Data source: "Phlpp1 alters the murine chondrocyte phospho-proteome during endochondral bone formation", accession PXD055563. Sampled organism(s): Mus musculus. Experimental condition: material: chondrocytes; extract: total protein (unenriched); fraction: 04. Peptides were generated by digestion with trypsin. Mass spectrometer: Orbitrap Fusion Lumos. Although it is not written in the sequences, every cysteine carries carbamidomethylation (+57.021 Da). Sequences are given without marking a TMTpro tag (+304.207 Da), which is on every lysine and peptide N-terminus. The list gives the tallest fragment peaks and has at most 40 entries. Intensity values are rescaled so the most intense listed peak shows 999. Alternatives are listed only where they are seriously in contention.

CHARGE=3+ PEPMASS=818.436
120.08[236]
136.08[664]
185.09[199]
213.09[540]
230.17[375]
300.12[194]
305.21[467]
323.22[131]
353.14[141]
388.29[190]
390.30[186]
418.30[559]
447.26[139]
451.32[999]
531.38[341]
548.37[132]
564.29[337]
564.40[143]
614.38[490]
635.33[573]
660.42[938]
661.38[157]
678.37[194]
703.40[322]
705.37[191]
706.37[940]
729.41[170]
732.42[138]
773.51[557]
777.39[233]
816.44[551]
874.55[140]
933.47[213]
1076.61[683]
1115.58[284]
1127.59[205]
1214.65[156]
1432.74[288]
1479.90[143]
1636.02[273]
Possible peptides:
1. LLELTSDYSPDVSDYK (prob. 99%)
Formula: C98[13C]14H175N19[15N]4O37 | Theoretical neutral mass: 2452.2870 Da | Cleavages seen: 11 of 15 | Protein: Coilin (Coil, Q5SU73) | Residues: 478-493 | Residues whose order the peaks leave open: S6-D7, Y8-S9, P10-V12
Peaks accounted for: 136.08 immonium Y, 185.09 int SP, 213.09 int PD, 300.12 int SPD, 305.21 cleaved tag, 390.30 a1+, 418.30 b1+, 451.32 y1+, 531.38 b2+, 564.29 y7++, 614.38 y2+, 660.42 b3+, 729.41 y3+, 773.51 b4+, 816.44 y4+, 874.55 b5+, 1076.61 b7+, 1127.59 y7+